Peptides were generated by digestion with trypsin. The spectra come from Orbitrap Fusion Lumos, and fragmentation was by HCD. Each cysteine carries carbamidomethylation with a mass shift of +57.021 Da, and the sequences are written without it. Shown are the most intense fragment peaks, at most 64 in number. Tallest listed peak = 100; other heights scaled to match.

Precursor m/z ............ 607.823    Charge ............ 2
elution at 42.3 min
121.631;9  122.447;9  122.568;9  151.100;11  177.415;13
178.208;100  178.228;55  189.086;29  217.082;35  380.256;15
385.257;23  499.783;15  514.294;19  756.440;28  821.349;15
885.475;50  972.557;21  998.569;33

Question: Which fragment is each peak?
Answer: y(3) at 385.257, y(4) at 514.294, y(5) at 756.440, y(6) at 885.475, y(7) at 998.569, y(7)++ at 499.783, b(2) at 217.082, a(2) at 189.086

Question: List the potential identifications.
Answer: SELEK(gg)EPLR
Chance of being right: 99%

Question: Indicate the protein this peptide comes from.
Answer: Pleckstrin homology domain-containing family A member 1 (PLEKHA1, Q9HB21), residues 225 to 233.

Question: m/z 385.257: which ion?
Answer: The peak at m/z 385.257 is the ion y(3), which here means the last 3 residues (PLR), charge 1+.

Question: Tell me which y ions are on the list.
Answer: y3, y4, y5, y6 and y7.

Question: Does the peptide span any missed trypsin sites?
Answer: No missed sites.